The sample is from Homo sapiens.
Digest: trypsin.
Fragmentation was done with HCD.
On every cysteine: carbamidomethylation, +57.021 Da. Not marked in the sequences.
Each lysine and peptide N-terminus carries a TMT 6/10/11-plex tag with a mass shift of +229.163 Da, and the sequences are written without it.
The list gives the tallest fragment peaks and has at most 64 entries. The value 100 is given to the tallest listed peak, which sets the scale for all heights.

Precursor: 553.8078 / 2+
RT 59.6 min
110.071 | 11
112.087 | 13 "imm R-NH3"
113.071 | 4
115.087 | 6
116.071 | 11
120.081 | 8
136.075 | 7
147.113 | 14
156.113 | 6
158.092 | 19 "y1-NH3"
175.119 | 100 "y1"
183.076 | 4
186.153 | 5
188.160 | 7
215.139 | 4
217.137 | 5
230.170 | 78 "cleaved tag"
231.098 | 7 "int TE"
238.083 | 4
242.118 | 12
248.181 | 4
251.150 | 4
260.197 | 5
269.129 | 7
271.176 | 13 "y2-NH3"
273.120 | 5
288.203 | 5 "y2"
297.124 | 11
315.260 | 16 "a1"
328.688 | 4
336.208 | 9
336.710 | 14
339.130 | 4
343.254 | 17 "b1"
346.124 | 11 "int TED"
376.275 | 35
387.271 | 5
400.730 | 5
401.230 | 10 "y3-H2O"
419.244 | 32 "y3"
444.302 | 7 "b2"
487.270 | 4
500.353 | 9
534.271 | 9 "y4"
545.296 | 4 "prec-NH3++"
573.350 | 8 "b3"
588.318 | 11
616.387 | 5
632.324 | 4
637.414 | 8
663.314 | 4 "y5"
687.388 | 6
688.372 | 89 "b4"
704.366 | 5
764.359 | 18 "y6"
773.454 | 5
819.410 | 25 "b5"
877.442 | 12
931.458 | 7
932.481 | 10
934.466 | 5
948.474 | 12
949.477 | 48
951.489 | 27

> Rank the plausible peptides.
- ITEDMLR 99%

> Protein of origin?
RNA-binding protein 39 (RBM39, Q14498), residues 261 to 267 (not unique: other genes encoding it, 1).

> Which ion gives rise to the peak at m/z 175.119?
Identity of m/z 175.119: y1 - the last residue (R), charge 1+.

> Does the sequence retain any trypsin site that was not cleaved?
No site was missed.

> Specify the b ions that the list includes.
b1, b2, b3, b4 and b5.